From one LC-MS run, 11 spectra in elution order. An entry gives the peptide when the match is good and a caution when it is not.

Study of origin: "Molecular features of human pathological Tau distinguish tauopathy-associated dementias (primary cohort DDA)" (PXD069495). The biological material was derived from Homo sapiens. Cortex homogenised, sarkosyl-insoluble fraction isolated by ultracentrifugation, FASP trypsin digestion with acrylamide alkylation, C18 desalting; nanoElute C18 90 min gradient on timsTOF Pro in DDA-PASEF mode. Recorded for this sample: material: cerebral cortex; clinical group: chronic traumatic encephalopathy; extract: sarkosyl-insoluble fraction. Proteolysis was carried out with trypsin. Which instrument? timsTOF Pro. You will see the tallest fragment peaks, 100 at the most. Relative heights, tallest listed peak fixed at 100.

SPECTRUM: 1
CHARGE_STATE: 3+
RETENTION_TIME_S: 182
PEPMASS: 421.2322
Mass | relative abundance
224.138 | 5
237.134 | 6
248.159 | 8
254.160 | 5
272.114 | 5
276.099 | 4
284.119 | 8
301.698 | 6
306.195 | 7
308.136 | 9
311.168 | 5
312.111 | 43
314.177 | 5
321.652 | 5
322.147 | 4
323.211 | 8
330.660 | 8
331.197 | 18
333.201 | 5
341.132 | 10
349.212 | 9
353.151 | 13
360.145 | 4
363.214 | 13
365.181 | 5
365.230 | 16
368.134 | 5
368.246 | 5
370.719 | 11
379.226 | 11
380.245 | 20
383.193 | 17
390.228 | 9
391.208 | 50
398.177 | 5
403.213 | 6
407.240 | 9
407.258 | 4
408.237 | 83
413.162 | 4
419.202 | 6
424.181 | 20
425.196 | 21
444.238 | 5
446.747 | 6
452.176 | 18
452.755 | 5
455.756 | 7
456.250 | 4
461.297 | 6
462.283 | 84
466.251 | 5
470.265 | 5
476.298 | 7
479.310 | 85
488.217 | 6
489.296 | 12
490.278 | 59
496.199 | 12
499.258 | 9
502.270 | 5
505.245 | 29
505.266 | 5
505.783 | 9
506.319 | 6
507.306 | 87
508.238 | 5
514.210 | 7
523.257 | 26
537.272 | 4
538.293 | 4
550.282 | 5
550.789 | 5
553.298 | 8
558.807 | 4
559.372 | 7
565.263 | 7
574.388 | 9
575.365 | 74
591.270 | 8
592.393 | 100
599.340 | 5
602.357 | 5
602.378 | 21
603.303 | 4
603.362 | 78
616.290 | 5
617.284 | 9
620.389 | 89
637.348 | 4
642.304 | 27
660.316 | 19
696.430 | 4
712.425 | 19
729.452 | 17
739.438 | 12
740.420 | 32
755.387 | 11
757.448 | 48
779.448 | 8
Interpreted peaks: y2 +TK (248.159), y3 +T(-18.01) (331.197), y4 +C(+71.04) (505.245), y5 +H (642.304), y5^2 (321.652), y6 +L (755.387), y8^2 +GV (456.250), y10^2 +PP (553.298), b2 +RP (254.160), b4 +PG (408.237), b5 +V (507.306), b6 +L (620.389), b7 +H (757.448), b7^2 (379.226), b8^2 +C(+71.04) (466.251), y3-NH3 (314.177), y4-NH3 (488.217), b2-NH3 (237.134), b3-H2O (333.201), b4-H2O (390.228), b4-NH3 (391.208), b5-H2O (489.296), b5-NH3 (490.278), b6-H2O (602.378), b6-NH3 (603.362), b6-H2O^2 (301.698), b7-H2O (739.438), b7-NH3 (740.420), b7-NH3^2 (370.719), b9-NH3^2 (499.258), a5 (479.310), a6 (592.393), a7 (729.452), internal-HC(+71.04)-CO (284.119), internal-HC(+71.04) (312.111), internal-GVLH (407.240), internal-LHC(+71.04) (425.196), internal-HC(+71.04)T(-18.01)T (496.199), internal-LHC(+71.04)T(-18.01) (508.238)
Possible sequences:
* RPPGVLHC(+71.04)T(-18.01)TK (confidence 70%)
* RPPGVLHC(+71.04)TT(-18.01)K (confidence 15%)
Too few site-determining ions to place the modification firmly.
Species: Homo sapiens

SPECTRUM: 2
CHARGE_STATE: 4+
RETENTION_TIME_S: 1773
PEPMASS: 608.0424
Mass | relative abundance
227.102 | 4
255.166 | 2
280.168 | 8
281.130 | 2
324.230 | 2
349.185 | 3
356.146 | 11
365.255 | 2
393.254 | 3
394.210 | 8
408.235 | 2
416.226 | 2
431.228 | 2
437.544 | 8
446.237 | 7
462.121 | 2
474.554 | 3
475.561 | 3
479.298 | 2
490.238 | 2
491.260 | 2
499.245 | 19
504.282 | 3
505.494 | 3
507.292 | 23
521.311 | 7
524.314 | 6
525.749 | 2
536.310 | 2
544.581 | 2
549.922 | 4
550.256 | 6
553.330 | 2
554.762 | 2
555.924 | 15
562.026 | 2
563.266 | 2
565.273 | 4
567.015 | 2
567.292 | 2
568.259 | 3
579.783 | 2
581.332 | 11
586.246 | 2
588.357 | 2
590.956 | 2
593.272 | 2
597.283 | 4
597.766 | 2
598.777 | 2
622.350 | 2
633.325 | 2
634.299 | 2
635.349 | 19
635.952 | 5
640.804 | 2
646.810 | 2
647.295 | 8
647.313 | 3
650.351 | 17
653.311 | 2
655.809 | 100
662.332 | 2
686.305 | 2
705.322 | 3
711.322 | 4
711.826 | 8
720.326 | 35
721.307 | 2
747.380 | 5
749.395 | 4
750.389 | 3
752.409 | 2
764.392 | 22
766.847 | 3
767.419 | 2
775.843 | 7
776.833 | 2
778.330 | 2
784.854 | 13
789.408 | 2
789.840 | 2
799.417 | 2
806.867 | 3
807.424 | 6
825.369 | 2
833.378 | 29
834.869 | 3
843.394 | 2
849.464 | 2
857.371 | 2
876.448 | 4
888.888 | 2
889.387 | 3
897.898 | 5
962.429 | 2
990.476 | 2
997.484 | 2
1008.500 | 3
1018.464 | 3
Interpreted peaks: y4 (446.237), y8 (997.484), y8^2 (499.245), y11^2 +PSE (655.809), y11^3 (437.544), y12^2 +E (720.326), y13^2 +E (784.854), y14^2 +P (833.378), y14^3 (555.924), y15^2 +E (897.898), y17^2 +IQ (1018.464), b4 (281.130), b5 +I (394.210), b6 +I (507.292), b7 +Q (635.349), b8 +E (764.392), b10 +PE (990.476), y6-H2O (686.305), y7-NH3 (843.394), y8-H2O^2 (490.238), y9-H2O^2 (554.762), y10-NH3^2 (598.777), y11-H2O^2 (646.810), y11-NH3^2 (647.295), y12-H2O^2 (711.322), y12-NH3^2 (711.826), y13-H2O^2 (775.843), y15-H2O^2 (888.888), y15-NH3^2 (889.387), b8-NH3 (747.380), a6 (479.298), internal-EP (227.102), internal-S(-18.01)PI (280.168), internal-PII (324.230), internal-EPE (356.146), internal-PIIQE (581.332)
Possible sequences:
* GGS(-18.01)PIIQEPEEPSEHREESSPR (confidence 35%)

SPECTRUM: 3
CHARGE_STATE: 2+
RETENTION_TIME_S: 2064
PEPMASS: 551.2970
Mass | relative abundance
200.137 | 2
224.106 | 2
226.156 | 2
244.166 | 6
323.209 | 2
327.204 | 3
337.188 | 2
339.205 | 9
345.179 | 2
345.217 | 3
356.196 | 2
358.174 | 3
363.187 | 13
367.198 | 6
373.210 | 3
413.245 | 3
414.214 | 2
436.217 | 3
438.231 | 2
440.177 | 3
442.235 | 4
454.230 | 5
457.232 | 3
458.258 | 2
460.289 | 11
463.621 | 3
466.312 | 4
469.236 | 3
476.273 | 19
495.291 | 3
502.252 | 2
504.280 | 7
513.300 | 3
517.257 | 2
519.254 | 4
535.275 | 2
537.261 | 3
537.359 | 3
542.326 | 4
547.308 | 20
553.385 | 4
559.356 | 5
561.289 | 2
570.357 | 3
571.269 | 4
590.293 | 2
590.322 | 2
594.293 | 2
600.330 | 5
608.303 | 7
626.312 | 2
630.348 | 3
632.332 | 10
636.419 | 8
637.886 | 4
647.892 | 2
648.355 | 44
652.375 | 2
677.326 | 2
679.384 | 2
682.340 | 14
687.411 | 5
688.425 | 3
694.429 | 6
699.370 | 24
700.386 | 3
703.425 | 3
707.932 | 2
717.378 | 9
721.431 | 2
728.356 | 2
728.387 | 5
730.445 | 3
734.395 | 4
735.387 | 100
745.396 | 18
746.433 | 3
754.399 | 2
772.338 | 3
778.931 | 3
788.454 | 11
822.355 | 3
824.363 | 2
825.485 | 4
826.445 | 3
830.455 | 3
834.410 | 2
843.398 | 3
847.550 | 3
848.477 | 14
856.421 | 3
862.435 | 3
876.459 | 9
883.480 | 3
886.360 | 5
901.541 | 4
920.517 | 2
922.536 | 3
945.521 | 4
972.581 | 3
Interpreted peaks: y3 +SEK (363.187), y4 +L (476.273), y5 +A (547.308), y6 +T (648.355), y7 +S (735.387), y8 +L (848.477), b4 (367.198), b5 +S (454.230), b7 +TA (626.312), y3-H2O (345.179), y4-H2O (458.258), y6-H2O (630.348), y7-H2O (717.378), y8-H2O (830.455), b5-H2O (436.217), b6-H2O (537.261), b7-H2O (608.303), a4 (339.205), internal-ALST (373.210)
Possible sequences:
* (-18.01)-EAALSTALSEK (confidence 75%)

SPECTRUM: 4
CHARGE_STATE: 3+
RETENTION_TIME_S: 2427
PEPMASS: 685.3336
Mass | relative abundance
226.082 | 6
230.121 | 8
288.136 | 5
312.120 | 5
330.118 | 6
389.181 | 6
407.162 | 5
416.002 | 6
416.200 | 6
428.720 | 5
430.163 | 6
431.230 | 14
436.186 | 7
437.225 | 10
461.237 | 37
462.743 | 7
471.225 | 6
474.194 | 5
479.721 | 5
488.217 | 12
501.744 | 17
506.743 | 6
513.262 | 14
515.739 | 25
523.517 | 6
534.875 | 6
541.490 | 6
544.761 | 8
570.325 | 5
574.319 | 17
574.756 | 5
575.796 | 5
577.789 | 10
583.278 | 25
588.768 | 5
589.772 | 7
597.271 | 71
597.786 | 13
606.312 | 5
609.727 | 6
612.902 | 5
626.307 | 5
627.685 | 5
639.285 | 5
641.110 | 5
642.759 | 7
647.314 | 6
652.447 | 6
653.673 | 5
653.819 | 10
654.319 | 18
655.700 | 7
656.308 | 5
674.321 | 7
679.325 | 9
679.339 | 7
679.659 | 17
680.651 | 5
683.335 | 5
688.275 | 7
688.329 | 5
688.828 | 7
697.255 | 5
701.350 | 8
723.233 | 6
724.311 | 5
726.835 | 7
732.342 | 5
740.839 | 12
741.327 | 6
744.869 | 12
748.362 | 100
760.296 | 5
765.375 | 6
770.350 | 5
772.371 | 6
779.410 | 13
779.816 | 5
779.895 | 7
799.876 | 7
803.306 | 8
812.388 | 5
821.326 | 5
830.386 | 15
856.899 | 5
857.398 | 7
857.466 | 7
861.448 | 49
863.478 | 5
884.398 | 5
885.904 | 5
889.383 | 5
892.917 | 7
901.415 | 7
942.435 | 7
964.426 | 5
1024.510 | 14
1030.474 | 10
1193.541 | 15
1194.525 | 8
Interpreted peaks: y4 (461.237), y5 +I (574.319), y6 +C(+71.04) (748.362), y7 +I (861.448), y7^2 (431.230), y8 +Y (1024.510), b6 (701.350), b7 +E (830.386), b8 +A (901.415), b9 +E (1030.474), b9^2 (515.739), b10 +Y (1193.541), b10^2 (597.271), b11^2 +I (653.819), b12^2 +C(+71.04) (740.839), b6-H2O (683.335), b7-H2O (812.388), b8-NH3 (884.398), b9-H2O^2 (506.743), precursor-H2O^3 (679.325), precursor-NH3^3 (679.659), internal-IC(+71.04) (288.136), internal-C(+71.04)IAE (488.217)
Possible sequences:
* KVDKN(+0.98)DEAEYIC(+71.04)IAENK (confidence 85%)
Species: Homo sapiens

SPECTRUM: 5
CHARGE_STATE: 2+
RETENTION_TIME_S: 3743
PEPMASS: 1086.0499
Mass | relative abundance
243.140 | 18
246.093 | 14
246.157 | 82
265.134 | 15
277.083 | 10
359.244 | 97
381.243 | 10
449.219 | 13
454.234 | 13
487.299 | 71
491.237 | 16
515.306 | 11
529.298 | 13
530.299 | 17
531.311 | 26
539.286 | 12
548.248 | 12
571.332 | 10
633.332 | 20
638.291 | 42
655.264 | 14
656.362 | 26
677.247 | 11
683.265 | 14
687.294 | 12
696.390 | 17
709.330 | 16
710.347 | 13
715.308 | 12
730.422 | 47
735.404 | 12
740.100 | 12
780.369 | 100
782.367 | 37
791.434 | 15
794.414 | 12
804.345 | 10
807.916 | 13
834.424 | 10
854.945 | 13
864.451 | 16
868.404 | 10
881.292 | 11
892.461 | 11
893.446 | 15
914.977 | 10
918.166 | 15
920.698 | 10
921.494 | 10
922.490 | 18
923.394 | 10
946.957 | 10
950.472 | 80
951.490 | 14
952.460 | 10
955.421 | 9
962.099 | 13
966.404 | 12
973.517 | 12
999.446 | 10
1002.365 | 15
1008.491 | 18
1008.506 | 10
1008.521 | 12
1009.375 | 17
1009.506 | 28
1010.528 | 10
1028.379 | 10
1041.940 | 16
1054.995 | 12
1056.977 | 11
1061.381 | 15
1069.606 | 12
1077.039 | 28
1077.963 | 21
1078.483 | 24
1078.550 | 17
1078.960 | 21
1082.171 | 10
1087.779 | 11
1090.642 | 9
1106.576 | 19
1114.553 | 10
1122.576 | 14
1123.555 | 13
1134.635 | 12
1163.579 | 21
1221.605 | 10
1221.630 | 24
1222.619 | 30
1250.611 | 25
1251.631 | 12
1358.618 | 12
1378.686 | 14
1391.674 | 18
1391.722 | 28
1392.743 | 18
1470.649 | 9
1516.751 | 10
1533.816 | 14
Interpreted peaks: y2 +AR (246.157), y3 +I (359.244), y4 +Q (487.299), y5 +C(+47.98) (638.291), y6 +A (709.330), y7 +A (780.369), y8 +L (893.446), y9 +G (950.472), y11 +GV (1106.576), y12 +G (1163.579), y13 +S (1250.611), y15 +GA (1378.686), y17^2 +VH (807.916), y18^2 +L (864.451), b7 (656.362), b10 +HGA (921.494), b11 +S (1008.506), b13 +GG (1122.576), b14 +V (1221.630), b16 +GL (1391.722), b18 +AA (1533.816), b6-H2O (539.286), precursor-H2O^2 (1077.039)
Possible sequences:
* AGESVLVHGASGGVGLAAC(+47.98)QIAR (confidence 90%)
Species: Homo sapiens

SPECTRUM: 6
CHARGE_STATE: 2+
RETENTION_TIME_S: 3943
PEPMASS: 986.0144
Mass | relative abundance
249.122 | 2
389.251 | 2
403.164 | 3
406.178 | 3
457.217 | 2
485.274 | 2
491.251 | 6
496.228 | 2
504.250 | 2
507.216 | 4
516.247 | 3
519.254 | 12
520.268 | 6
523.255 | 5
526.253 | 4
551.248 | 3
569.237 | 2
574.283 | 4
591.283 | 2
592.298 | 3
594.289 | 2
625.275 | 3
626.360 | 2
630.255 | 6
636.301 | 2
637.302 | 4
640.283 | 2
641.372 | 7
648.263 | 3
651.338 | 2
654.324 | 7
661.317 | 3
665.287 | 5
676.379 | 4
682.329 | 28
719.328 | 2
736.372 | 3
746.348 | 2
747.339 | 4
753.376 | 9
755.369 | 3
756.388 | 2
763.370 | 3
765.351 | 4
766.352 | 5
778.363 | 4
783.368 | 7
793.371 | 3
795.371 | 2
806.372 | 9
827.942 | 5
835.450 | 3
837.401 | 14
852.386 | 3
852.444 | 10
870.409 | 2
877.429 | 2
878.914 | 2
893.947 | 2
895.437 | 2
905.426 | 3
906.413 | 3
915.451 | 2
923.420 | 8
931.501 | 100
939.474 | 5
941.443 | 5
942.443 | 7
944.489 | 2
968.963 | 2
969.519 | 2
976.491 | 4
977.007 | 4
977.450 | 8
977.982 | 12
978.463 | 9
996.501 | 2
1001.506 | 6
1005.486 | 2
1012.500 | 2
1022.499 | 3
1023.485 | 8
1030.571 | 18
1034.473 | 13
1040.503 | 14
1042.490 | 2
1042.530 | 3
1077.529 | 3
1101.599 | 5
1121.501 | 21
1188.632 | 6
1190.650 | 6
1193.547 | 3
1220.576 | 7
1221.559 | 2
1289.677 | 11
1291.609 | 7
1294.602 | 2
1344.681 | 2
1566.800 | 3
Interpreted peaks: y3 +TIR (389.251), y5 +C(+71.04)L (676.379), y8 +PGT (931.501), y9 +V (1030.571), y10 +A (1101.599), y11 +S (1188.632), y12 +T (1289.677), y14 +NY (1566.800), b4 (519.254), b5 +Y (682.329), b6 +T (783.368), b7 +S (870.409), b8 +A (941.443), b9 +V (1040.503), b5-NH3 (665.287), b6-H2O (765.351), b6-NH3 (766.352), b7-H2O (852.386), b8-H2O (923.420), b9-H2O (1022.499), b9-NH3 (1023.485), a5 (654.324), a6 (755.369), precursor-H2O^2 (977.007), internal-QNYT (507.216)
Possible sequences:
* YIQNYTSAVPGTC(+71.04)LTIR (confidence 99%)
Species: Homo sapiens
Specificity: one end was not made by the enzyme

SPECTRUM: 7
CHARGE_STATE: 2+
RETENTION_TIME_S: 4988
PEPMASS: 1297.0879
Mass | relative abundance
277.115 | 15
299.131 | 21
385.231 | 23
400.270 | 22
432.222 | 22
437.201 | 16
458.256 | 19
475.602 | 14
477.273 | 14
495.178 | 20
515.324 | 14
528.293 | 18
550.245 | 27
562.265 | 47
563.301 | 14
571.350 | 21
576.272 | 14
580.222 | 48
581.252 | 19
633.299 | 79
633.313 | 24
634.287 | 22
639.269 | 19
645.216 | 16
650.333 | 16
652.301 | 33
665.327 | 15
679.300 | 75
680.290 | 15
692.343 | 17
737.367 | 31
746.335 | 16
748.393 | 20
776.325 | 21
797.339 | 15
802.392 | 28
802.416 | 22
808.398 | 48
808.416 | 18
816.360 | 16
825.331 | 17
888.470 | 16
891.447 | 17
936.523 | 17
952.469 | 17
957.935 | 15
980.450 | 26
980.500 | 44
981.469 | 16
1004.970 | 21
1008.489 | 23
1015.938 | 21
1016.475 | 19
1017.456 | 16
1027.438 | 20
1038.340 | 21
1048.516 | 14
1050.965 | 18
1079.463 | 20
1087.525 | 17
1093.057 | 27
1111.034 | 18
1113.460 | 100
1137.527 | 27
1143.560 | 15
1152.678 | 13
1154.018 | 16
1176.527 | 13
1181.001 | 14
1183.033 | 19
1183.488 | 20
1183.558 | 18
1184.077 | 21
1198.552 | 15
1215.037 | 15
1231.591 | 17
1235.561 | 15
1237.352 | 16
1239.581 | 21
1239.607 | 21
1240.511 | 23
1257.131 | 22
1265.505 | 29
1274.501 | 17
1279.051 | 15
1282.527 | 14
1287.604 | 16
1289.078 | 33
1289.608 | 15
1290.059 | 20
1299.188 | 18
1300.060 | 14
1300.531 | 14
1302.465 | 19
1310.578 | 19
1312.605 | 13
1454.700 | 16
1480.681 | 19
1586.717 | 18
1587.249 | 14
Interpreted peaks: -
Possible sequences: none found

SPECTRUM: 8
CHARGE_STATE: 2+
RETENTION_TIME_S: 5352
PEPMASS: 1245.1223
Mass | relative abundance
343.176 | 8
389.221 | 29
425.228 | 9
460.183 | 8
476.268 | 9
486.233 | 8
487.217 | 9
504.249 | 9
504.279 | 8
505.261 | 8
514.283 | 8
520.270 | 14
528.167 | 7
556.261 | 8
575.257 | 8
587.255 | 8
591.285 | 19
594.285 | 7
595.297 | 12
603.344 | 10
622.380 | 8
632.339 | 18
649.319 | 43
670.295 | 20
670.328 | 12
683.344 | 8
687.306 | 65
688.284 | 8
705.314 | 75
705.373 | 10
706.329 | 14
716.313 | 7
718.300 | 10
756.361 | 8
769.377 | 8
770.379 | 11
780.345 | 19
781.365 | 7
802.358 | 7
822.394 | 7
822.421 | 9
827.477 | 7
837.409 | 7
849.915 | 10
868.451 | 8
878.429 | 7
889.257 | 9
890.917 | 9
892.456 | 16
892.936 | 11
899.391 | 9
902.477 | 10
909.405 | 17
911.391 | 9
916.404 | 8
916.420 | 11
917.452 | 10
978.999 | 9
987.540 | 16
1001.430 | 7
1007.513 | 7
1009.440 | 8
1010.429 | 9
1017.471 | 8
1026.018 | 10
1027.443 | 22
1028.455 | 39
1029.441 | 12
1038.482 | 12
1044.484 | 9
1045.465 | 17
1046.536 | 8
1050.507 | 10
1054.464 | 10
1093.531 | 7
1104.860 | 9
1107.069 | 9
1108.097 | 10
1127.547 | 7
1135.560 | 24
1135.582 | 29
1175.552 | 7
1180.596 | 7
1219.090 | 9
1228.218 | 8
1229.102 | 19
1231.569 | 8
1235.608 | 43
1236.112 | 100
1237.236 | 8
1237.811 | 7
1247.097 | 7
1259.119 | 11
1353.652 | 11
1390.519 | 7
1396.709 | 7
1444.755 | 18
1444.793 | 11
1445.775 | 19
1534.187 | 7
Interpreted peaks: y6 (520.270), y7 +E (649.319), y8 +M (780.345), y9 +E (909.405), y11 +IL (1135.560), y14 +PLV (1444.755), y17^2 +PNQ (892.456), y20^2 +DSN (1050.507), y21^2 +I (1107.069), y22^2 +F (1180.596), b3 +QFI (389.221), b4 +D (504.249), b5 +S (591.285), b6 +N (705.314), b7 +P (802.358), b8 +N (916.420), b9 +Q (1044.484), b4-H2O (486.233), b4-NH3 (487.217), b6-H2O (687.306), b6-NH3 (688.284), b8-NH3 (899.391), b9-NH3 (1027.443), precursor-H2O^2 (1235.608), precursor-NH3^2 (1236.112), b9-NH3 13C (1028.455)
Possible sequences:
* QFIDSNPNQPLVILEMESGASAK at M+1 (confidence 80%)

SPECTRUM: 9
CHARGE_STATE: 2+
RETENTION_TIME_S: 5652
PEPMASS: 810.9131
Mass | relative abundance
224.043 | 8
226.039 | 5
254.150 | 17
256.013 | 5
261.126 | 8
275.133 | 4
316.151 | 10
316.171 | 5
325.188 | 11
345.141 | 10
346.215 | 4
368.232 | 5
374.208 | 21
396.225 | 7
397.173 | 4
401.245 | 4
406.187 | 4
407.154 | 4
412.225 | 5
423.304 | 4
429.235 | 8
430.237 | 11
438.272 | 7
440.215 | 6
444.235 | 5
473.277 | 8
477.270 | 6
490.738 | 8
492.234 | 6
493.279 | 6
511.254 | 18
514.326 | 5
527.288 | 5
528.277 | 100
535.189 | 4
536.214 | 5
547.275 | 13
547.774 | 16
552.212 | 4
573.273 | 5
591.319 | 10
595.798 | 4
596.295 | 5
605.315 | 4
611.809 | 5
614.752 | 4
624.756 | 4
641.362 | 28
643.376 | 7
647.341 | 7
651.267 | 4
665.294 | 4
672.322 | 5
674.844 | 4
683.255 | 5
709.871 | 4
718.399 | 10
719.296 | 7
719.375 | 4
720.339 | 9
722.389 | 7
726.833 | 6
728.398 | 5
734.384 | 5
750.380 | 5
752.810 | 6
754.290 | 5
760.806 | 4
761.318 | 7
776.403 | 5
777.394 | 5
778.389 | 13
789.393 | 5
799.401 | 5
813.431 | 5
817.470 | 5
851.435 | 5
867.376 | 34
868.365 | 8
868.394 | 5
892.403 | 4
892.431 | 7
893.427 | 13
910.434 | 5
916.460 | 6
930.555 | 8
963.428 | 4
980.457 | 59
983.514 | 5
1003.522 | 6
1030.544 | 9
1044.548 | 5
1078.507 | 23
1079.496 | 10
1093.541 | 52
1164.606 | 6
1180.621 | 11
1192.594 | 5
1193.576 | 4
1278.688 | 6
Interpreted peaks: y3 +AAN (275.133), y6 +PVG (528.277), y7 +L (641.362), b3 +LAM (316.171), b5 +QE (573.273), b6 +F (720.339), b7 +M(+15.99) (867.376), b8 +I (980.457), b9 +L (1093.541), y6-NH3 (511.254), b8-CH4SO (916.460), b8-NH3 (963.428), internal-PVG (254.150), internal-PVGA (325.188), internal-PVGAA (396.225), internal-MQEF (536.214), internal-QEFM(+15.99) (552.212)
Possible sequences:
* LAMQEFM(+15.99)ILPVGAAN (confidence 99%)
Species: Homo sapiens
Specificity: one end was not made by the enzyme

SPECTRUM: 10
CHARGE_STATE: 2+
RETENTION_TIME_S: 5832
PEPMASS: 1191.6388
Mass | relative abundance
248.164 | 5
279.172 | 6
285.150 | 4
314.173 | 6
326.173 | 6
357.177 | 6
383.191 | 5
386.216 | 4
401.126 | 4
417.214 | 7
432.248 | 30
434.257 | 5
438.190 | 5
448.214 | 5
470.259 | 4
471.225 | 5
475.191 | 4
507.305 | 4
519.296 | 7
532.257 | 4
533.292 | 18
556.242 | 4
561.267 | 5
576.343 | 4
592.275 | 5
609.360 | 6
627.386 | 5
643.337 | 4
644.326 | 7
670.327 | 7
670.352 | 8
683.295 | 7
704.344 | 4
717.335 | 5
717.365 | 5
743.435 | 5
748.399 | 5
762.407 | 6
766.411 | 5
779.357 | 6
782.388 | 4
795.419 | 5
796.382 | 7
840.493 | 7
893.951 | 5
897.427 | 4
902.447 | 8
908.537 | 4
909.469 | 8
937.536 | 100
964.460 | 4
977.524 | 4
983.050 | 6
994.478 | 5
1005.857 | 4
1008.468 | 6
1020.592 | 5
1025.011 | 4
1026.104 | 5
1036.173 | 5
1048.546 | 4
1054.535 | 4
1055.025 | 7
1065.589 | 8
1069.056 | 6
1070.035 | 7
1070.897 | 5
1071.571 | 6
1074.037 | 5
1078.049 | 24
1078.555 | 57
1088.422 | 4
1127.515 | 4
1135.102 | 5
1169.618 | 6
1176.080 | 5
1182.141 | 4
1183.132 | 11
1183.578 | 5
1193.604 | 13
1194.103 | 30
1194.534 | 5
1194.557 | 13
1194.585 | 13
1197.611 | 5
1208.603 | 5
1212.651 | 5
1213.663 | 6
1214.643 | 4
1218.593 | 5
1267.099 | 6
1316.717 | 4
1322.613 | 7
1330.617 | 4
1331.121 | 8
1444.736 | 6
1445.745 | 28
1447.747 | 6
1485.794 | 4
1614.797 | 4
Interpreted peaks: y4 (432.248), y5 +T (533.292), y7 +PL (743.435), y8 +P (840.493), y9 +P (937.536), y10 +Q (1065.589), y11 +F (1212.651), y20^2 (1078.555), y21^2 +L (1135.102), b6 (609.360), b8 +AN(+0.98) (795.419), b13 (1445.745), y18-H2O^2 (964.460), y20-NH3^2 (1070.035), precursor-NH3^2 (1183.132), internal-PID (326.173), internal-IDGA (357.177), internal-PIDG (383.191), y11 13C (1213.663)
Possible sequences:
* LLPIDGAN(+0.98)DLFFQPPPLTPTSK (confidence 40%)
* LLPIDGANDLFFQ(+0.98)PPPLTPTSK (confidence 25%)
* LLPIDGANDLFFQPPPLTPTSK at M+1 (confidence 15%)

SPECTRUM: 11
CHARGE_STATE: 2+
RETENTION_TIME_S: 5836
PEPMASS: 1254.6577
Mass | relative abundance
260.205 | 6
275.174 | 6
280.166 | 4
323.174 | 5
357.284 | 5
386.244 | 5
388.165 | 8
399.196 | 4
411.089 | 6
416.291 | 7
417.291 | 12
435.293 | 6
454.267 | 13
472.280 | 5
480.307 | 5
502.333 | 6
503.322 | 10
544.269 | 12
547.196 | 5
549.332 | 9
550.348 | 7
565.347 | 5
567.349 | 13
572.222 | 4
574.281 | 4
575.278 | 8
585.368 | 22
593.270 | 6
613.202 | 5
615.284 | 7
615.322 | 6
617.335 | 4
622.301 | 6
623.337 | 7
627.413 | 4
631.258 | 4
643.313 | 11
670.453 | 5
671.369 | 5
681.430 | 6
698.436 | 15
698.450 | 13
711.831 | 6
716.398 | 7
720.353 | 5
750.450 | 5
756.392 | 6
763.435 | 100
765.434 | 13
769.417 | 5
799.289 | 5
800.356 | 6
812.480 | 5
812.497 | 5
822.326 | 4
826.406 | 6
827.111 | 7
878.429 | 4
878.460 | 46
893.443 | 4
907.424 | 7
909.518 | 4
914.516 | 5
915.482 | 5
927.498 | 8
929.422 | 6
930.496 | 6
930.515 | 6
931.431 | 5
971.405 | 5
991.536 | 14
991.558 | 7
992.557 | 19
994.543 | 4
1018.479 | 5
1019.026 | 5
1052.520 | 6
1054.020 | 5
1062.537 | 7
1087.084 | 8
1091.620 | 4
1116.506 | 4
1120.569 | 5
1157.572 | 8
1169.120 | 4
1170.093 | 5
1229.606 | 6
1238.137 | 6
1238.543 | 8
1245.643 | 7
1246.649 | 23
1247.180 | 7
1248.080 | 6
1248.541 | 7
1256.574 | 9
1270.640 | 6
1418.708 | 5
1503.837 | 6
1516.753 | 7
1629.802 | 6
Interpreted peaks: y4 (416.291), y5 +S (503.322), y7 +PY (763.435), y8 +D (878.460), y9 +L (991.536), y21^2 (1169.120), b5 (472.280), b6 +I (585.368), b7 +L (698.450), b8 +N (812.480), b9 +D (927.498), b12 +NDN (1270.640), b14 +FV (1516.753), b5-H2O (454.267), b6-H2O (567.349), b9-H2O (909.518), a7 (670.453), precursor-NH3^2 (1245.643), internal-PYSGVI (617.335)
Possible sequences:
* AVTLSILNDNDNFVLDPYSGVIK at M+1 (confidence 45%)
* AVTLSILNDN(+0.98)DNFVLDPYSGVIK (confidence 25%)
* AVTLSILNDNDN(+0.98)FVLDPYSGVIK (confidence 5%)
* AVTLSILN(+0.98)DNDNFVLDPYSGVIK (confidence 5%)
Species: Homo sapiens